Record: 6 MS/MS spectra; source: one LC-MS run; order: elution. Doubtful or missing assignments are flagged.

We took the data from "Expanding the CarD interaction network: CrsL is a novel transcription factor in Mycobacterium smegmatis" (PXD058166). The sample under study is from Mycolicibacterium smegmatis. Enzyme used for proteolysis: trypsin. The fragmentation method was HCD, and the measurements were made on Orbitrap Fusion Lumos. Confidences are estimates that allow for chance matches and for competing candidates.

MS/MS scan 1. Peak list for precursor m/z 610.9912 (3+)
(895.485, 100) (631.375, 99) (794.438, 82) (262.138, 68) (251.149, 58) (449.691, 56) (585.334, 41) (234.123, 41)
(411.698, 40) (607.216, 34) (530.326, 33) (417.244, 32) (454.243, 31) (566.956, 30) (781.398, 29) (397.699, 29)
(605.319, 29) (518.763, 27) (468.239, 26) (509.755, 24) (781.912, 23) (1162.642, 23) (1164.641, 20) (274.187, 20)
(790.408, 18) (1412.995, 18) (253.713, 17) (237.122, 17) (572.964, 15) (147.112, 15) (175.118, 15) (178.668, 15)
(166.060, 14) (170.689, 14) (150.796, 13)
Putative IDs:
1. IHEKC[+57.0215]PGLTYTLLER isolated at M+1 [99%]
Modifications: carbamidomethylation on C5
Explained intensity: 53%
Observed mass: 1829.952 Da (M+1 peak)
Explained peaks: y7 = 895.485; y5 = 631.375; y6 = 794.438; b2 = 251.149; b7 2+ = 411.698; y4 = 530.326; y3 = 417.244; y13-H2O 2+ = 781.398; b9 2+ = 518.763; b8 2+ = 468.239; b9-H2O 2+ = 509.755; y10 = 1162.642; y13 2+ = 790.408; y14 3+ = 572.964; y1 = 175.118

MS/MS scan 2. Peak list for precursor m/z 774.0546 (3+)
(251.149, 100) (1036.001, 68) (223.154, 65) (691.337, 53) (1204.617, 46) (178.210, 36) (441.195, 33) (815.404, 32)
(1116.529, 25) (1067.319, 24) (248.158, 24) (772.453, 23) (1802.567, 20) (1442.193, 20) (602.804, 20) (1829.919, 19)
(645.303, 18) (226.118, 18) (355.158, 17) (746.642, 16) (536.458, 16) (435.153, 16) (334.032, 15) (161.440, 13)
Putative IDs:
1. HLPLDDPQEAPDGYPIKADTK [90%]
Modifications: none
Explained intensity: 62%
Observed mass: 2319.142 Da
Cleavage: one end was not made by the enzyme
Explained peaks: b2 = 251.149; a2 = 223.154; b6 = 691.337; y11 = 1204.617; PLDD internal = 441.195; y15 2+ = 815.404; b10 = 1116.529; y2 = 248.158; y7 = 772.453; y11 2+ = 602.804; PQ internal = 226.118; PQE internal = 355.158

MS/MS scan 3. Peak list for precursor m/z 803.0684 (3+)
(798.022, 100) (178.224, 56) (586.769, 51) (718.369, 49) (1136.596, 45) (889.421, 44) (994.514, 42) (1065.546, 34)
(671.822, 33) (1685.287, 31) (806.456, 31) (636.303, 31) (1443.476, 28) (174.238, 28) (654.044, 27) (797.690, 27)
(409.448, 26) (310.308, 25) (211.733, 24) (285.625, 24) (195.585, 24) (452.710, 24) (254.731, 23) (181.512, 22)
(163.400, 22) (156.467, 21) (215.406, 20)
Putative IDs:
1. QC[+57.0215]QQLQTAIAEAEQRGELALK, carrying a sodium ion in place of a proton (+21.982 Da) at an undetermined site [40%]
Observed mass: 2406.183 Da
Explained peaks: y10 = 1136.596; b15 2+ = 889.421; y9 = 1065.546

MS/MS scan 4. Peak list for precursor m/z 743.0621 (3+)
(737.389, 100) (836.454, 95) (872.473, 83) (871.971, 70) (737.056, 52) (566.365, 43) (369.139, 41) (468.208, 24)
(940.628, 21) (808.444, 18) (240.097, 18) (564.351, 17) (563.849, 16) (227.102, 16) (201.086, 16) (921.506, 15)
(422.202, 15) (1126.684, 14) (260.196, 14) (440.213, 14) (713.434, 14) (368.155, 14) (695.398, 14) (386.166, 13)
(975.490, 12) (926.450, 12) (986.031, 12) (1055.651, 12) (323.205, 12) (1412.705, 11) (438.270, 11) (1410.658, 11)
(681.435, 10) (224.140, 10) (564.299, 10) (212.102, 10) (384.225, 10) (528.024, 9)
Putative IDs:
1. QGAEVAGPEFDAN[+0.9840]GRVIGVVLK [90%]
Modifications: deamidation on N13
Explained intensity: 76%
Observed mass: 2226.164 Da
Explained peaks: precursor-NH3 3+ = 737.389; y16 2+ = 836.454; y17 2+ isotope = 872.473; y17 2+ = 871.971; precursor-H2O 3+ = 737.056; b4-NH3 = 369.139; b5-NH3 = 468.208; y9 = 940.628; b3-NH3 = 240.097; y11 2+ isotope = 564.351; y11 2+ = 563.849; PE internal = 227.102; AE internal = 201.086; y18 2+ = 921.506; y11 = 1126.684; y2 = 260.196; b4-H2O = 368.155; b4 = 386.166; b20-H2O 2+ = 975.490; b19-NH3 2+ = 926.450; y19 2+ = 986.031; y10 = 1055.651

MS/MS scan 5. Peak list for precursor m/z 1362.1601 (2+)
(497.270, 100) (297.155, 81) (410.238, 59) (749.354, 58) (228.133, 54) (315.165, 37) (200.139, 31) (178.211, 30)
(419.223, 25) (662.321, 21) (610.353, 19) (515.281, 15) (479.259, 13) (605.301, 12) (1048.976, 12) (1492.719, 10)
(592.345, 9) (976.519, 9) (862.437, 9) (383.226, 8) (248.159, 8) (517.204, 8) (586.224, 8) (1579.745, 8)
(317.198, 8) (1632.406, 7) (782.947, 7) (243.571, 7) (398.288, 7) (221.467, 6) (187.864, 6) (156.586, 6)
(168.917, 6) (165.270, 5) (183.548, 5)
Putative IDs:
1. [+57.0215]-VASISLPTSC[+57.0215]ASAGTQC[+57.0215]LISGWGNTK [40%]
Observed mass: 2722.306 Da
Explained peaks: b5-H2O = 497.270; b3-H2O = 297.155; b4-H2O = 410.238; y7 = 749.354; b2 = 228.133; b3 = 315.165; a2 = 200.139; y4 = 419.223; y6 = 662.321; b6-H2O = 610.353; b5 = 515.281; y5 = 605.301; y14 = 1492.719; y8 = 862.437; y2 = 248.159; PTSC[+57.0215]A internal = 517.204; y15 = 1579.745

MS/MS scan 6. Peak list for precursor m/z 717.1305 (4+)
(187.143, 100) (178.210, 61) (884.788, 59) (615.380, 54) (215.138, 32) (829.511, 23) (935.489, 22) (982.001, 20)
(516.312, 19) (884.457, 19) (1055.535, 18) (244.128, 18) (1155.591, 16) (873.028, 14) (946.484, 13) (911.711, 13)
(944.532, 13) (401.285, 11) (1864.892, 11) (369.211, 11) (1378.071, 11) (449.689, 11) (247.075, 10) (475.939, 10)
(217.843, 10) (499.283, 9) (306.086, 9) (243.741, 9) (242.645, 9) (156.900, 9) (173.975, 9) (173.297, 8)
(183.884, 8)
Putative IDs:
1. TLTAAVAQFAPSEDKAANLDTIVDLLR with a sodium ion in place of a proton (+21.982 Da) (unlocalised) [40%]
Observed mass: 2864.493 Da
Explained peaks: a2 = 187.143; y5 = 615.380; b2 = 215.138; y7 = 829.511; y18 2+ = 982.001; y4 = 516.312; y25 3+ = 884.457; y19 2+ = 1055.535; DK internal = 244.128; y17 2+ = 946.484; y8 = 944.532; y3 = 401.285; b4-H2O = 369.211; y4-NH3 = 499.283